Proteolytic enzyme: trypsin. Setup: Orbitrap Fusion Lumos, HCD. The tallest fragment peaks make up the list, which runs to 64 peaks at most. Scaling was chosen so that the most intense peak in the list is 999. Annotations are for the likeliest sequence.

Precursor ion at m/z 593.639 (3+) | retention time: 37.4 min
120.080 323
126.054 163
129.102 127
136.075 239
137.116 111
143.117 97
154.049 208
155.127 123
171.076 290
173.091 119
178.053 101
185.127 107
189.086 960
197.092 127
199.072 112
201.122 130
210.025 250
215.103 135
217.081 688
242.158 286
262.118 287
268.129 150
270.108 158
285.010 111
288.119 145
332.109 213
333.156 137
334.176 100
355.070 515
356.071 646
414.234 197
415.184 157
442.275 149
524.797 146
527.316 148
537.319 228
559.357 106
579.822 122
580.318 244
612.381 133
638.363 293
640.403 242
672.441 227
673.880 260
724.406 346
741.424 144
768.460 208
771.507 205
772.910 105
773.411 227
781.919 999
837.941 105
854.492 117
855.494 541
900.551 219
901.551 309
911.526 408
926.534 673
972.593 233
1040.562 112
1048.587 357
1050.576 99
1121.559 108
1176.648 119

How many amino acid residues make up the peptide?
Peptide length = 17 residues.

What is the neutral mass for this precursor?
Neutral mass = 3 × (m/z − 1.00728) = 1777.895 Da.

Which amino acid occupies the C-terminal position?
Lysine, K.

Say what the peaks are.
155.13	y1 +K(+8)
242.16	y2 +S
442.28	y4 +SI
612.38	y6 +GL
741.42	y7 +E
911.53	y9 +GL
1048.59	y10 +H
524.80	y10(2+)
1176.65	y11 +Q
638.36	y12(2+) +V
673.88	y13(2+) +A
724.41	y14(2+) +T
781.92	y15(2+) +D
217.08	b2 +SE
332.11	b3 +D
137.12	y1-18
579.82	y11-18(2+)
580.32	y11-17(2+)
772.91	y15-18(2+)
773.41	y15-17(2+)
199.07	b2-18
189.09	a2
173.09	TA internal
201.12	LS internal
270.11	DTA-18 internal
288.12	DTA internal

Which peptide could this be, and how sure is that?
SEDTAVQHGLEGLSISK(+8), 99%

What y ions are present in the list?
y1, y2, y4, y6, y7, y9, y10, y11, y12, y13, y14 and y15.

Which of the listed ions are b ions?
b2 and b3.

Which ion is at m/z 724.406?
m/z 724.406 is labelled y14(2+), which refers to the last 14 residues (TAVQHGLEGLSISK), charge 2+.